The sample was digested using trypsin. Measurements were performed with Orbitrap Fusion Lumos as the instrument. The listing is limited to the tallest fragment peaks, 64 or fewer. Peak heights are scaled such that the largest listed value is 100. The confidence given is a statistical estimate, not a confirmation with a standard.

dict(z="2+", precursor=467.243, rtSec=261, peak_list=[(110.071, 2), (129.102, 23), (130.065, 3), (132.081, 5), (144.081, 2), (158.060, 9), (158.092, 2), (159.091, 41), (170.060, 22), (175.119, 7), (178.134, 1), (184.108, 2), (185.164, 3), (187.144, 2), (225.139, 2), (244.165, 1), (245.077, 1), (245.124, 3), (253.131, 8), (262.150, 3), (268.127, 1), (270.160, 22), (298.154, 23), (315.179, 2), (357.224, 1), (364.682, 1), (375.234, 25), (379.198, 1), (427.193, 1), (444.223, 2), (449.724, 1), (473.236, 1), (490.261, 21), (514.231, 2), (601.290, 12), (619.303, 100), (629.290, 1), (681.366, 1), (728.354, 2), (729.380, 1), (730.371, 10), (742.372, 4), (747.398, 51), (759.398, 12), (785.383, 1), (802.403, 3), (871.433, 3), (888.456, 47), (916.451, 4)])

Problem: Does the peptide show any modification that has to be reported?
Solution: No, there is none to report.

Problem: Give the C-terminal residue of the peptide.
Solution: Residue: arginine (R).

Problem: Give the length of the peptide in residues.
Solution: Peptide length = 7 residues.

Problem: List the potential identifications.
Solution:
  WKEDLSR, probability 99%

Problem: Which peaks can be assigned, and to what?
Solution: 158.092 y1-NH3 | 159.091 imm. W | 175.119 y1 | 245.077 internal ED | 245.124 y2-NH3 | 262.150 y2 | 298.154 b2-NH3 | 315.179 b2 | 357.224 y3-H2O | 375.234 y3 | 427.193 b3-NH3 | 444.223 b3 | 473.236 y4-NH3 | 490.261 y4 | 601.290 y5-H2O | 619.303 y5 | 729.380 y6-H2O | 730.371 y6-NH3 | 747.398 y6

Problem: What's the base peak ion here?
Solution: m/z 619.303 is labelled y5, which refers to the last 5 residues (EDLSR), charge 1+.

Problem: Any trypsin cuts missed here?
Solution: 1 (after K2).

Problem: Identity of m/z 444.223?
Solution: At m/z 444.223: b3, corresponding to the first 3 residues (WKE), charge 1+.